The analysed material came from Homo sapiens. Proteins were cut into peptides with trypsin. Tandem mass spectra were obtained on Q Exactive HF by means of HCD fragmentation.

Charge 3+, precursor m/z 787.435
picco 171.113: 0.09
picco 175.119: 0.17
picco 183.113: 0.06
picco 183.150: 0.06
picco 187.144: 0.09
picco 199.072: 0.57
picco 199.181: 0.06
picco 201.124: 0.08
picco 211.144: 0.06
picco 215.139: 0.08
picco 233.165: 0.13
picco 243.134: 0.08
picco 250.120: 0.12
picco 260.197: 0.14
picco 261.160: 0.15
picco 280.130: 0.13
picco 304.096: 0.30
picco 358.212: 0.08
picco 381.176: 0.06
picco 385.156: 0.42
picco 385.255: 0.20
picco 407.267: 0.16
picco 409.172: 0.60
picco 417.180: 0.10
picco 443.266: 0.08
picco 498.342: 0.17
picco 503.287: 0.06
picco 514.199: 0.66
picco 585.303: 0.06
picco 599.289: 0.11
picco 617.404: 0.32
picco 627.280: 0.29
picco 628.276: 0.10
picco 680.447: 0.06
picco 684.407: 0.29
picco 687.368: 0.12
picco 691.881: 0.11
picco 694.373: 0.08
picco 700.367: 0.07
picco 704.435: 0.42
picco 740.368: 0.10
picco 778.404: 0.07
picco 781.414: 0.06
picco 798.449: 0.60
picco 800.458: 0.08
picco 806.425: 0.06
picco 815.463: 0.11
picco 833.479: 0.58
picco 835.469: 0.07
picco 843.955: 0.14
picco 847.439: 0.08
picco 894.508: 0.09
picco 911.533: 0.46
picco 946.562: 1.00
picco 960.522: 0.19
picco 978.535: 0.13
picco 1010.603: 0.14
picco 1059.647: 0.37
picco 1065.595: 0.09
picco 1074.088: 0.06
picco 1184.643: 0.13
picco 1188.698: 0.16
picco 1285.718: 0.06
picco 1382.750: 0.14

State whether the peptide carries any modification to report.
Yes. To be listed: propionamide on C11.

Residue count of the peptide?
20 amino acid residues.

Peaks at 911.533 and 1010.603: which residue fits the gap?
Subtraction gives 99.070, which matches the residue mass of valine (V) (99.068).

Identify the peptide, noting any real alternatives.
LFLEQFSIPTC[+71.0371]VLNGELPLR
ID confidence: probable, 90%
Alternative assignments: none

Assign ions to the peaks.
175.12 y1 | 233.17 a2 | 261.16 b2 | 385.26 y3 | 498.34 y4 | 503.29 b4 | 684.41 y6 | 691.88 y12^2+ | 798.45 y7 | 847.44 b7-18 | 894.51 y8-17 | 911.53 y8 | 960.52 b8-18 | 978.54 b8 | 1010.60 y9 | 1184.64 y10 | 1382.75 y12

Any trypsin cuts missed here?
Missed sites: 0.

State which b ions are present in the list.
b2, b4 and b8.

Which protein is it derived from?
Probable ATP-dependent RNA helicase DDX56 (DDX56, Q9NY93), residues 276 to 295.